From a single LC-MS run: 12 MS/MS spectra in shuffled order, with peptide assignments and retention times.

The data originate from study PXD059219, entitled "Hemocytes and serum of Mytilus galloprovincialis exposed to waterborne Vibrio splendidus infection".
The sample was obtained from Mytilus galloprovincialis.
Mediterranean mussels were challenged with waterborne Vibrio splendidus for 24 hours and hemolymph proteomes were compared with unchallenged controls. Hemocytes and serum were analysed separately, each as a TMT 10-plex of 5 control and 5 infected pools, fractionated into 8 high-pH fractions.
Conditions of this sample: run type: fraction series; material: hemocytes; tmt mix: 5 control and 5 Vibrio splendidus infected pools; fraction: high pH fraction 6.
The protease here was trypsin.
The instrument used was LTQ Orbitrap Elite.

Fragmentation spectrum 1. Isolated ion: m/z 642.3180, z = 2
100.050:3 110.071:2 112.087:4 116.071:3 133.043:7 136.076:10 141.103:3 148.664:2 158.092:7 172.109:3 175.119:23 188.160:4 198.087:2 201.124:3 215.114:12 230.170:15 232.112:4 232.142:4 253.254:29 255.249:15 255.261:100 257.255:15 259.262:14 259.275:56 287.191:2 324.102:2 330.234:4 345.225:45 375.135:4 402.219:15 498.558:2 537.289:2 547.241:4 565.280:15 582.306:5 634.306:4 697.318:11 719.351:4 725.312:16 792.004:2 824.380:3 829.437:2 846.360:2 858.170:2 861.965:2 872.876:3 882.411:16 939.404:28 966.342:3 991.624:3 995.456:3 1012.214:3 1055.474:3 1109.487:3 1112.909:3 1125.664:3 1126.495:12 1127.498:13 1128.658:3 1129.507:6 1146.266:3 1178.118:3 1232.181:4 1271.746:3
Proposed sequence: [TMT6plex]-GDYC[Carbamidomethyl]VDLGR, 0.99
Explained peaks:
112.087 → imm R-NH3
133.043 → imm C(cam)
136.076 → imm Y
158.092 → y1-NH3
175.119 → y1
215.114 → y2-NH3
230.170 → tag ion
232.142 → y2
287.191 → b1
345.225 → y3
375.135 → int. C[Carbamidomethyl]VD
402.219 → b2
537.289 → a3
565.280 → b3
697.318 → a4
719.351 → y6
725.312 → b4
824.380 → b5
882.411 → y7
939.404 → b6
Eluted at 87.3 min

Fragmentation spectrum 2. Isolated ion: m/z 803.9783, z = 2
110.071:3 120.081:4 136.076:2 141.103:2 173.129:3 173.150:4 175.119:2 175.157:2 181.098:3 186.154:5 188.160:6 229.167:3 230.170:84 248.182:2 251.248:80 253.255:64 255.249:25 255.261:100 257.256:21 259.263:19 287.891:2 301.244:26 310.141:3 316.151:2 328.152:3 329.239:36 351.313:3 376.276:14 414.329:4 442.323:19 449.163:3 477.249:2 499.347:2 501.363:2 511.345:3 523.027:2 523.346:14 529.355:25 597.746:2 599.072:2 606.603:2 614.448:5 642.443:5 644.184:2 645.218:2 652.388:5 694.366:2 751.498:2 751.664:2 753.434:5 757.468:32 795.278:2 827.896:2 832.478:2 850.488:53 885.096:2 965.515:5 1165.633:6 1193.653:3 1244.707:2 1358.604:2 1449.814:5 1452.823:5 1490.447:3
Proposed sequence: [TMT6plex]-VLSIDPTEFK[TMT6plex], 0.99
Explained peaks:
120.081 → imm F
230.170 → tag ion
301.244 → a1
310.141 → int. PTE-H2O
316.151 → int. SID
328.152 → int. PTE
329.239 → b1
376.276 → y1
414.329 → a2
442.323 → b2
501.363 → a3
511.345 → b3-H2O
523.346 → y2
529.355 → b3
614.448 → a4
642.443 → b4
652.388 → y3
753.434 → y4
757.468 → b5
832.478 → y5-H2O
850.488 → y5
965.515 → y6
1165.633 → y8
Eluted at 151.0 min

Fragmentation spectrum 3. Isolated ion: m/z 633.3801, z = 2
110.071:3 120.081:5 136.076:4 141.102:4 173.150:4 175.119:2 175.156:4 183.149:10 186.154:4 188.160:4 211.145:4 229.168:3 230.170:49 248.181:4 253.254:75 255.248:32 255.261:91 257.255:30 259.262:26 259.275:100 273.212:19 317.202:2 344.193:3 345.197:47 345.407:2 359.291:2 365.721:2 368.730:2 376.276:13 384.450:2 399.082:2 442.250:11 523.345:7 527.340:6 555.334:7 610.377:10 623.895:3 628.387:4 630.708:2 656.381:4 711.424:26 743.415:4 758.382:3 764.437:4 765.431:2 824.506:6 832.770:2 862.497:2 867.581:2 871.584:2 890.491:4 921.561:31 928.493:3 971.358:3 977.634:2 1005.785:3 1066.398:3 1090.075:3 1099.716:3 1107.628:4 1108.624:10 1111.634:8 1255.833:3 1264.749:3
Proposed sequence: [TMT6plex]-DPITSFK[TMT6plex], 0.99
Explained peaks:
120.081 → imm F
230.170 → tag ion
317.202 → a1
345.197 → b1
376.276 → y1
442.250 → b2
523.345 → y2
527.340 → a3
555.334 → b3
610.377 → y3
628.387 → a4
656.381 → b4
711.424 → y4
743.415 → b5
824.506 → y5
890.491 → b6
921.561 → y6
Eluted at 107.9 min

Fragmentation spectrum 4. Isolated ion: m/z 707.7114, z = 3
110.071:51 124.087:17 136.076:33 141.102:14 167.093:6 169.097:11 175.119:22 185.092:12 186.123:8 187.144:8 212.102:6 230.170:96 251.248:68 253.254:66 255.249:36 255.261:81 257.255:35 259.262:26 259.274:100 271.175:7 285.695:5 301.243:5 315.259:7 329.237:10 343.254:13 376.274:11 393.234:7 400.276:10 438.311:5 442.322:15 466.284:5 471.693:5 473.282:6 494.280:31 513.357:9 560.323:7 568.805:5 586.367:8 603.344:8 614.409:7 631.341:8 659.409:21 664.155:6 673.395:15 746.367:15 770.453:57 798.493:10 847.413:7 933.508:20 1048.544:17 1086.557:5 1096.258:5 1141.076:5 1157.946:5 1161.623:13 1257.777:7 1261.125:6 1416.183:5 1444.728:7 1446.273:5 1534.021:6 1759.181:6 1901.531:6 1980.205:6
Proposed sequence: [TMT6plex]-YTHDTILDYPSIGQIR, 0.99
Explained peaks:
110.071 → imm H
136.076 → imm Y
175.119 → y1
230.170 → tag ion
271.175 → y2-NH3
393.234 → b1
466.284 → a2
473.282 → y4
494.280 → b2
586.367 → y5
603.344 → a3
631.341 → b3
673.395 → y6
746.367 → b4
770.453 → y7
847.413 → b5
933.508 → y8
1048.544 → y9
1161.623 → y10
Eluted at 124.2 min

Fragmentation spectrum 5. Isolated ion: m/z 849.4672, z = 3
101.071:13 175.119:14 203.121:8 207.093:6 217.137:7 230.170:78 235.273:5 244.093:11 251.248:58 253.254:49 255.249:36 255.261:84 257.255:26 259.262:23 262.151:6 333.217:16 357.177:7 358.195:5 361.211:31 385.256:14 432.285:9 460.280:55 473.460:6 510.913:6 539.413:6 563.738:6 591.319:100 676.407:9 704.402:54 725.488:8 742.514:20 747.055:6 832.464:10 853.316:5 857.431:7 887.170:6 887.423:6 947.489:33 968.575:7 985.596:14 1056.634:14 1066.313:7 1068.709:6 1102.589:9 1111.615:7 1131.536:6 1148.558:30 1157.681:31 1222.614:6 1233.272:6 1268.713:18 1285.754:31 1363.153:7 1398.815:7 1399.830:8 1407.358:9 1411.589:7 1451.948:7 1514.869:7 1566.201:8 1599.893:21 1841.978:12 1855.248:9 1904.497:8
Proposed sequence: [TMT6plex]-MVMIQDSNIQTANEK[TMT6plex]PLR, 0.99
Explained peaks:
101.071 → imm Q
175.119 → y1
230.170 → tag ion
244.093 → int. QD
333.217 → a1
357.177 → int. IQD
361.211 → b1
385.256 → y3
432.285 → a2
460.280 → b2
591.319 → b3
676.407 → a4
704.402 → b4
725.488 → y4-NH3
742.514 → y4
832.464 → b5
947.489 → b6
968.575 → y6-NH3
985.596 → y6
1056.634 → y7
1131.536 → b8-NH3
1148.558 → b8
1157.681 → y8
1268.713 → y9-NH3
1398.815 → y10
1399.830 → y10+i
1599.893 → y12
Eluted at 112.9 min

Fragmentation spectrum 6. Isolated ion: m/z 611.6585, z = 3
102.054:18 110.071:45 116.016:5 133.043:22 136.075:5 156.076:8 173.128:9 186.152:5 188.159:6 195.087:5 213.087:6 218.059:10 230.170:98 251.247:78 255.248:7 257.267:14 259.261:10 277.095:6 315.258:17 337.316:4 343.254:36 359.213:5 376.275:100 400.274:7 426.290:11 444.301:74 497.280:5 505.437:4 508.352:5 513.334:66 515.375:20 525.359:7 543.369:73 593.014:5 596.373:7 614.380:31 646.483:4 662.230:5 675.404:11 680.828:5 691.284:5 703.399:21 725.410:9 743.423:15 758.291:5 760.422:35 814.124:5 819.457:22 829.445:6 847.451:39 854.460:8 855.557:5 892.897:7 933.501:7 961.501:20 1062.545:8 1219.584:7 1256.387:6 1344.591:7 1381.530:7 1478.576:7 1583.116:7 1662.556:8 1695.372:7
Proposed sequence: [TMT6plex]-ITVC[Carbamidomethyl]GSNEETHK[TMT6plex], 0.99
Explained peaks:
102.054 → imm E
110.071 → imm H
133.043 → imm C(cam)
218.059 → int. C[Carbamidomethyl]G
230.170 → tag ion
315.258 → a1
343.254 → b1
376.275 → y1
426.290 → b2-H2O
444.301 → b2
513.334 → y2
515.375 → a3
525.359 → b3-H2O
543.369 → b3
596.373 → y3-H2O
614.380 → y3
675.404 → a4
703.399 → b4
725.410 → y4-H2O
743.423 → y4
760.422 → b5
819.457 → a6
829.445 → b6-H2O
847.451 → b6
854.460 → y5-H2O
933.501 → a7
961.501 → b7
1219.584 → b9
Eluted at 64.2 min

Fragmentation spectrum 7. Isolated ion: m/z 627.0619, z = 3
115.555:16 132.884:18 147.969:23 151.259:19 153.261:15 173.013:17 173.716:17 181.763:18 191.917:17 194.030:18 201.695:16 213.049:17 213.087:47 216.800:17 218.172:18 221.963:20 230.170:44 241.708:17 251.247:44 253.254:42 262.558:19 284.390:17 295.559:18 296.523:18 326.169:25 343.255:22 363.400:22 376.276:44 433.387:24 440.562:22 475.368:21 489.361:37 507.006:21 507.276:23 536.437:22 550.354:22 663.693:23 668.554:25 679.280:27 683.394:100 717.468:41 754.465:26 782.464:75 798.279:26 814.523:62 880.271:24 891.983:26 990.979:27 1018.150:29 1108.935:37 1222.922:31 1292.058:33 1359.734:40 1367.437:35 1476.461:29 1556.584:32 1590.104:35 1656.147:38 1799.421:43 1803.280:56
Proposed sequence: [TMT6plex]-IPENVVAIPDLIK[TMT6plex], 0.99
Explained peaks:
230.170 → tag ion
343.255 → b1
376.276 → y1
489.361 → y2
683.394 → b4
717.468 → y4
754.465 → a5
782.464 → b5
814.523 → y5
Eluted at 172.1 min

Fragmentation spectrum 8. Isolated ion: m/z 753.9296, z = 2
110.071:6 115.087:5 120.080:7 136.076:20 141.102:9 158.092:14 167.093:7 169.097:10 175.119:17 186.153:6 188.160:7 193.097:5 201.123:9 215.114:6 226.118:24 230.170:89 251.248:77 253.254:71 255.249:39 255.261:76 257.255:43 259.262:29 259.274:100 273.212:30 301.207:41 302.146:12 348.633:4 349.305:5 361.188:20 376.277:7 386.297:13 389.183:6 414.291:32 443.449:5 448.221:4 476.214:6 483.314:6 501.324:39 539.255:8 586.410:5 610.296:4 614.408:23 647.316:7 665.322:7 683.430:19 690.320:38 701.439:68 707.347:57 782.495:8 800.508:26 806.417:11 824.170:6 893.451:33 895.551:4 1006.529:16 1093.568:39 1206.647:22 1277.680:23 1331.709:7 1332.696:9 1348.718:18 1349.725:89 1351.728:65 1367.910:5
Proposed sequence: [TMT6plex]-ALSISVPAGYSGR, 0.99
Explained peaks:
136.076 → imm Y
158.092 → y1-NH3
175.119 → y1
215.114 → y2-NH3
226.118 → int. PAG
230.170 → tag ion
273.212 → a1
301.207 → b1
302.146 → y3-NH3
386.297 → a2
389.183 → int. PAGY
414.291 → b2
476.214 → int. PAGYS
483.314 → b3-H2O
501.324 → b3
539.255 → y5
586.410 → a4
610.296 → y6
614.408 → b4
683.430 → b5-H2O
690.320 → y7-NH3
701.439 → b5
707.347 → y7
782.495 → b6-H2O
800.508 → b6
806.417 → y8
893.451 → y9
1006.529 → y10
1093.568 → y11
1206.647 → y12
Eluted at 115.3 min

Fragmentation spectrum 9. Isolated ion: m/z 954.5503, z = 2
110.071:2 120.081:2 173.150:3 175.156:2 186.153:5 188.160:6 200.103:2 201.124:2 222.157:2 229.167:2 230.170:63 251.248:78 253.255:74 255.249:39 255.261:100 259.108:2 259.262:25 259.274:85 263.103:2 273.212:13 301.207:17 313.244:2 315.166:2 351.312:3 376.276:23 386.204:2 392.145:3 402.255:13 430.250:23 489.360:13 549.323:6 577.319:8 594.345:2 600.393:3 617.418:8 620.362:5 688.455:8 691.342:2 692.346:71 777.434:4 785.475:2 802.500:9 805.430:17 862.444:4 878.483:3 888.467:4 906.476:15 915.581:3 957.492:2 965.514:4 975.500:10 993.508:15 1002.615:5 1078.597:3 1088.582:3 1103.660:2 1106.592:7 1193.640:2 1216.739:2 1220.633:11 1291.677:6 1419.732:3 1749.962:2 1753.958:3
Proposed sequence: [TMT6plex]-AEFDLTSLNAQLK[TMT6plex], 0.99
Explained peaks:
120.081 → imm F
230.170 → tag ion
273.212 → a1
301.207 → b1
315.166 → int. SLN
376.276 → y1
386.204 → int. SLNA
392.145 → int. EFD
402.255 → a2
430.250 → b2
489.360 → y2
549.323 → a3
577.319 → b3
600.393 → y3-NH3
617.418 → y3
688.455 → y4
692.346 → b4
777.434 → a5
785.475 → y5-NH3
802.500 → y5
805.430 → b5
878.483 → a6
888.467 → b6-H2O
906.476 → b6
915.581 → y6
965.514 → a7
975.500 → b7-H2O
993.508 → b7
1002.615 → y7
1078.597 → a8
1088.582 → b8-H2O
1103.660 → y8
1106.592 → b8
1216.739 → y9
1220.633 → b9
1291.677 → b10
1419.732 → b11
Eluted at 152.6 min

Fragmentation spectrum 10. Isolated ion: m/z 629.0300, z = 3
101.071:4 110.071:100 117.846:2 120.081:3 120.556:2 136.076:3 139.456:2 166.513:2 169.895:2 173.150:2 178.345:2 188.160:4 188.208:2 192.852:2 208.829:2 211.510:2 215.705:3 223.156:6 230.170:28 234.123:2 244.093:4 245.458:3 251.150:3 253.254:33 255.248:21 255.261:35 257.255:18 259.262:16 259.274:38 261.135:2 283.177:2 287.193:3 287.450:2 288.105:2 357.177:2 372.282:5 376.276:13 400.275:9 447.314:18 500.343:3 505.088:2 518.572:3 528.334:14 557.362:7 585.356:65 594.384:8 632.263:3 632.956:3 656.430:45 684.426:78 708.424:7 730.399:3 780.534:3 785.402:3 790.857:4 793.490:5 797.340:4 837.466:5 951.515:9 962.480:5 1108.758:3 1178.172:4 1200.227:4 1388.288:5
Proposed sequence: [TMT6plex]-GLQGVHINENFAK[TMT6plex], 0.99
Explained peaks:
101.071 → imm Q
110.071 → imm H
120.081 → imm F
223.156 → int. HI-CO
230.170 → tag ion
244.093 → int. NE
251.150 → int. HI
287.193 → b1
357.177 → int. INE
372.282 → a2
376.276 → y1
400.275 → b2
447.314 → y2
500.343 → a3
528.334 → b3
557.362 → a4
585.356 → b4
594.384 → y3
656.430 → a5
684.426 → b5
708.424 → y4
837.466 → y5
951.515 → y6
Eluted at 102.4 min

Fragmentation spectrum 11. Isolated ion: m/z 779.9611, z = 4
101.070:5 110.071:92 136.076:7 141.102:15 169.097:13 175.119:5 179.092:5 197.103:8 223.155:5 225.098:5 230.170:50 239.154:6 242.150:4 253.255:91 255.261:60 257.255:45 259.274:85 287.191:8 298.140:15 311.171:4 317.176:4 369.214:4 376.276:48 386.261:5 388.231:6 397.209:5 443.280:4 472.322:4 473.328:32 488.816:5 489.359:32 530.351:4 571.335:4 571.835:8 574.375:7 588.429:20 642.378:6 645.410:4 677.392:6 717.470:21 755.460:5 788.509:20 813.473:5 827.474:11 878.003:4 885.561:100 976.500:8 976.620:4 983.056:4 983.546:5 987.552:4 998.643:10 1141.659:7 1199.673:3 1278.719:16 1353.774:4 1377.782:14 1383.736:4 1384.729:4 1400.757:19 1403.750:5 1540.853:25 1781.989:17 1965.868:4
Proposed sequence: [TMT6plex]-GVGPEK[TMT6plex]DHVYLQLSHLPAEVLK[TMT6plex], 0.99
Explained peaks:
101.070 → imm Q
110.071 → imm H
136.076 → imm Y
141.102 → int. PA-CO
169.097 → int. PA
197.103 → int. SH-CO
225.098 → int. SH
230.170 → tag ion
242.150 → int. LQ
287.191 → b1
298.140 → int. PAE
376.276 → y1
386.261 → b2
397.209 → int. PAEV
443.280 → b3
489.359 → y2
571.335 → b7²⁺
588.429 → y3
717.470 → y4
788.509 → y5
827.474 → b11²⁺
885.561 → y6
998.643 → y7
1141.659 → b7
1278.719 → b8
1377.782 → b9
1540.853 → b10
1781.989 → b12
Eluted at 133.7 min

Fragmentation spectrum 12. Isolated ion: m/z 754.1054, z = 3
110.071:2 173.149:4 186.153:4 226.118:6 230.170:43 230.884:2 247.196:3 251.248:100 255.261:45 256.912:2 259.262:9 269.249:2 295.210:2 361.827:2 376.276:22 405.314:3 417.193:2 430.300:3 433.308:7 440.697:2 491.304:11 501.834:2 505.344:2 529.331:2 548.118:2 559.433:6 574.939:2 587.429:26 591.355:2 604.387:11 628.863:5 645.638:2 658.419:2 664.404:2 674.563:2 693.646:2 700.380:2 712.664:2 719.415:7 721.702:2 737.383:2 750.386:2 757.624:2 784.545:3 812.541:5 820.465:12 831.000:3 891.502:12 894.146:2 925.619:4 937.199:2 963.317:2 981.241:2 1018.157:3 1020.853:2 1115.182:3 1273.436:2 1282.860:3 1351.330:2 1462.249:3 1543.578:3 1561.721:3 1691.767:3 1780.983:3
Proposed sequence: [TMT6plex]-K[TMT6plex]PQLC[Carbamidomethyl]NGLATDIDK[TMT6plex], 0.99
Explained peaks:
230.170 → tag ion
376.276 → y1
491.304 → y2
559.433 → a1
587.429 → b1
604.387 → y3
628.863 → b7²⁺
719.415 → y4
784.545 → a3
812.541 → b3
820.465 → y5
891.502 → y6
925.619 → b4
Eluted at 104.5 min